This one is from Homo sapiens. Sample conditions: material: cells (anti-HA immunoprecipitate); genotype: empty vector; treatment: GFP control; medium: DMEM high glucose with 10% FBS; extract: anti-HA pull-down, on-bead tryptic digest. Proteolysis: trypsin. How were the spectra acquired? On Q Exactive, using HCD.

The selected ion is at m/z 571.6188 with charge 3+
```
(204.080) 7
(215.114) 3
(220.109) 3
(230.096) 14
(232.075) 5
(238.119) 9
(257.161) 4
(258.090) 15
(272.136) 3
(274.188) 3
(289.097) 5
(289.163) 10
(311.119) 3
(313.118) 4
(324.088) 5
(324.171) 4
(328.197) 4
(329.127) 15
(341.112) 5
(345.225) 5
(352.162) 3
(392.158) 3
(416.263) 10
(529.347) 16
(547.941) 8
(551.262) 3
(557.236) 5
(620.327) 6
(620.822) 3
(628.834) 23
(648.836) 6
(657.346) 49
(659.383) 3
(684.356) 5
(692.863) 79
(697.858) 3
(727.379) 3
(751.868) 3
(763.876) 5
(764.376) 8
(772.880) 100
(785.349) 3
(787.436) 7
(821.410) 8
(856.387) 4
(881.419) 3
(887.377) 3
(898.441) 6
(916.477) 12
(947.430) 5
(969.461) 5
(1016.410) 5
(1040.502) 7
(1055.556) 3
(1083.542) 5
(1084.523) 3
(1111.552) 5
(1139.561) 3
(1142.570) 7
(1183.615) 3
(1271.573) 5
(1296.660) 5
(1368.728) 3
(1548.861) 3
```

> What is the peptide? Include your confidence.
APC(cam)AGPSREEELAAVR - almost certain

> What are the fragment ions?
m/z 772.880: y14++
m/z 692.863: y13++
m/z 657.346: y12++
m/z 628.834: y11++
m/z 529.347: y5
m/z 258.090: int(PC(cam))
m/z 329.127: b3
m/z 230.096: int(PC(cam)-CO)
m/z 916.477: y8
m/z 416.263: y4
m/z 547.941: y15+++
m/z 764.376: y14-H2O++ iso1
m/z 821.410: y15++
m/z 204.080: int(C(cam)A-CO)
m/z 787.436: y7
m/z 648.836: y12-NH3++
m/z 620.327: y11-NH3++
m/z 345.225: y3
m/z 1296.660: y12-NH3
m/z 763.876: y14-H2O++
m/z 232.075: int(C(cam)A)
m/z 684.356: y13-NH3++
m/z 289.097: int(C(cam)AG)
m/z 328.197: y3-NH3
m/z 257.161: y2-NH3
m/z 1055.556: y9-NH3
m/z 311.119: b3-H2O
m/z 274.188: y2